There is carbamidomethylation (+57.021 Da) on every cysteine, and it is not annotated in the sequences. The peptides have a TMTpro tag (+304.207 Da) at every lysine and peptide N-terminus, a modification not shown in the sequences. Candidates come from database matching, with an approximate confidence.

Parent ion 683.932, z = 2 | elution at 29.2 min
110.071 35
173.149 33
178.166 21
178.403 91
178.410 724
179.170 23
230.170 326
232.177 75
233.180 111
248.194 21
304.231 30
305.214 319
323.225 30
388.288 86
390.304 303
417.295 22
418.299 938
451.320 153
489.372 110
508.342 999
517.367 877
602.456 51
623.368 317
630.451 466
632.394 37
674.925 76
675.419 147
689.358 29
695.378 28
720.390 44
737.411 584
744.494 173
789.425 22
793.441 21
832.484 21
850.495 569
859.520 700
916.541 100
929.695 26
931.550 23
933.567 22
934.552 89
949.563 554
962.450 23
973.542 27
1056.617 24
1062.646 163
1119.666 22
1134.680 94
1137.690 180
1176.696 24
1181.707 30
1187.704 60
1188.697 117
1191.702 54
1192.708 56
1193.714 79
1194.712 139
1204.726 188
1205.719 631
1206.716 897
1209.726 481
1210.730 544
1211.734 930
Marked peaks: [(508.342, "y2"), (418.299, "b1"), (517.367, "b2"), (859.520, "b5"), (737.411, "y4"), (850.495, "y5"), (949.563, "y6"), (630.451, "b3"), (305.214, "intact tag"), (623.368, "y3"), (390.304, "a1"), (744.494, "b4"), (451.320, "y1"), (675.419, "precursor-NH3^2+"), (489.372, "a2"), (916.541, "b6"), (674.925, "precursor-H2O^2+"), (602.456, "a3"), (720.390, "y4-NH3"), (931.550, "y6-H2O"), (832.484, "y5-H2O")]
Interpretation: LVINDGK - secure, 99%
Elemental formula: C49[13C]14H109N11[15N]4O17
Calculated monoisotopic mass: 1365.8477 Da
Explained intensity: 53%
Cleavages seen: 6 of 6
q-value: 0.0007
From protein: Adenosine 5'-monophosphoramidase HINT2 (HINT2, Q9BX68)
Position in protein: 133-139
Stretches of unproven order: none

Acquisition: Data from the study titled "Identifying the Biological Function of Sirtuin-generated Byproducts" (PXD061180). The biological source of the sample is Homo sapiens. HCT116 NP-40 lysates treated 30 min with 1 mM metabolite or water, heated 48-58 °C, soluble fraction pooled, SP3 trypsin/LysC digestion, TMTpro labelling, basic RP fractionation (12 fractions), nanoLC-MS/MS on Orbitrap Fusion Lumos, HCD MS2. The sample: strain: HCT116; material: cell lysate; extract: soluble fraction after 48-58 °C heat gradient; multiplexed treatments: water control, O-acetyl-ADP-ribose, ADP-ribose, nicotinamide, NAD, AMP (1 mM each). The sample was digested using trypsin. Which instrument and fragmentation? Orbitrap Fusion Lumos and HCD.